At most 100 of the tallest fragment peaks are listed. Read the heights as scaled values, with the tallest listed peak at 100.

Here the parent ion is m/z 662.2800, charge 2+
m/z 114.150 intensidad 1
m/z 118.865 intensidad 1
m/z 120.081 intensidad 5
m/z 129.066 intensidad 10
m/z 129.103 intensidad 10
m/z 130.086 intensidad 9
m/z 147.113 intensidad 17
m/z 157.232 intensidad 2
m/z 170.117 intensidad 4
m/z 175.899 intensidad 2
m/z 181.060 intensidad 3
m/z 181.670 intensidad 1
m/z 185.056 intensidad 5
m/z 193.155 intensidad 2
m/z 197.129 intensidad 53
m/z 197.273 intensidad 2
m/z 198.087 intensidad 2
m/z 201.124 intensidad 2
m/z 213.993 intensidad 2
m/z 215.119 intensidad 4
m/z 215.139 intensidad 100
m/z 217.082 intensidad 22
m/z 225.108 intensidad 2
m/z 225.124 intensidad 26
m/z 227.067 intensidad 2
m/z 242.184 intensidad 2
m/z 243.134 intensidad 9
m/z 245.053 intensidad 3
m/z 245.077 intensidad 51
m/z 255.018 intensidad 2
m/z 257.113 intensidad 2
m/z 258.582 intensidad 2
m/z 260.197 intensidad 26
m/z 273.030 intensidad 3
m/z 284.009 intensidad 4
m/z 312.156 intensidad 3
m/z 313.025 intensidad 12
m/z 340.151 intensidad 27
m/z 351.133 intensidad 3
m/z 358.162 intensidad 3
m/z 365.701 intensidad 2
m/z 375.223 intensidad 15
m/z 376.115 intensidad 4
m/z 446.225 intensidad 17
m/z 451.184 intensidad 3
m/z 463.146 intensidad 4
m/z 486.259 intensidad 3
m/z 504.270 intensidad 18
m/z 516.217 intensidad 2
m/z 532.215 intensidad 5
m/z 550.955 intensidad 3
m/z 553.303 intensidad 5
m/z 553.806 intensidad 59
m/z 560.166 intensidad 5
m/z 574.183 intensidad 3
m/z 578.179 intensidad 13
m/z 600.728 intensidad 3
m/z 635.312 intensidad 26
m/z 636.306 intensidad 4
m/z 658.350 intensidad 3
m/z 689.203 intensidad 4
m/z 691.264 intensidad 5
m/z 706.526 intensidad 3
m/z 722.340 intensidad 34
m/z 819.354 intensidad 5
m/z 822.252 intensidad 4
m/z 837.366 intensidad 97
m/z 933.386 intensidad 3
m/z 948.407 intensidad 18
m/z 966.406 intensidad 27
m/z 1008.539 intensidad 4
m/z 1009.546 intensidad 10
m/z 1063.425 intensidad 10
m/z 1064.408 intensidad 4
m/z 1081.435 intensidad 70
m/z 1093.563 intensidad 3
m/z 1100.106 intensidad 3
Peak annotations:
ion	m/z
y1+	147.113
y2+	260.197
y3+	375.223
y4+	504.270
y5+	635.312
y6+	722.340
y7+	837.366
y8+	966.406
y9+	1081.435
b2+	243.134
b3+	358.162
y1-H2O+	129.103
y1-NH3+	130.086
y4-H2O+	486.259
y7-H2O+	819.354
y8-H2O+	948.407
y9-H2O+	1063.425
y9-NH3+	1064.408
y9-H2O++	532.215
b2-H2O+	225.124
b3-H2O+	340.151
a2+	215.139
internal DE-CO	217.082
internal DE-H2O	227.067
internal DE	245.077
internal MED	376.115
internal EN[+0.9840]SM	463.146
ID: EIDEN[+0.9840]SMEDIK, strong, 90%
Molecular formula: C53H86N12O25S
Calculated monoisotopic mass: 1322.5548 Da
Precursor mass error: -7.0 ppm
Explained intensity: 68%
Protein match: Chloride intracellular channel protein 4 (CLIC4, Q9Y696)

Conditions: Organism of origin: Homo sapiens. Fragmented by HCD.